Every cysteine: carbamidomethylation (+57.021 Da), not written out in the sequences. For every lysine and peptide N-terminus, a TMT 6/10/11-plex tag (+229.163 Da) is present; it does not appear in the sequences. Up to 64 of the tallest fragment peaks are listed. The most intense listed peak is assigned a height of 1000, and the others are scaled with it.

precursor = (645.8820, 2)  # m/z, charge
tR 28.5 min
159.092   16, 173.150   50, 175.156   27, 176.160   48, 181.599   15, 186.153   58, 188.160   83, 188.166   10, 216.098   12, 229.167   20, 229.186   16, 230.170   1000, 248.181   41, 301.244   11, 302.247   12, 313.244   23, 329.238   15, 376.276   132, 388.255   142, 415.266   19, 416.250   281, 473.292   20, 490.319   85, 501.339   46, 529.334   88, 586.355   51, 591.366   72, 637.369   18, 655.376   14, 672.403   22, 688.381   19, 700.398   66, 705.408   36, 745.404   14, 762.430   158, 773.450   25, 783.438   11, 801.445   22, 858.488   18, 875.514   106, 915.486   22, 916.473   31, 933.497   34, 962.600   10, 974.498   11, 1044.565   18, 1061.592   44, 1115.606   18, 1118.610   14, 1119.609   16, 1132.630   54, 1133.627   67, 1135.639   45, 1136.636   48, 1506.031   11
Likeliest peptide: WLGNTNK - firm, 99%
Molecular formula: C53[13C]8H97N13[15N]2O15
Explained intensity: 74%
Bonds covered: 6 of 6
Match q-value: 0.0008
Neutral mass: 1289.749 Da
Labelled peaks: intact tag (230.170); b_1+ (416.250); y_5+ (762.430); a_1+ (388.255); y_1+ (376.276); y_6+ (875.514); b_2+ (529.334); y_2+ (490.319); y_3+ (591.366); b_4+ (700.398); b_3+ (586.355); a_2+ (501.339); y_4+ (705.408); a_5+ (773.450); b_6+ (915.486); a_4+ (672.403); b_5+ (801.445); y_2-NH3+ (473.292); y_4-NH3+ (688.381); precursor-NH3++ (637.369); y_6-NH3+ (858.488); imm. W (159.092); y_5-NH3+ (745.404); internal NT (216.098); b_5-H2O+ (783.438)

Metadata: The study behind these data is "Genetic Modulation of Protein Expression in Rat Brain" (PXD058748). Material from Rattus norvegicus was analysed. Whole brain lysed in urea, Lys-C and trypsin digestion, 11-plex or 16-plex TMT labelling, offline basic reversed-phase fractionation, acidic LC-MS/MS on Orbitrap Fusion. Protein cleavage by trypsin. The mass spectrometer used was Orbitrap Fusion, with HCD as the fragmentation method.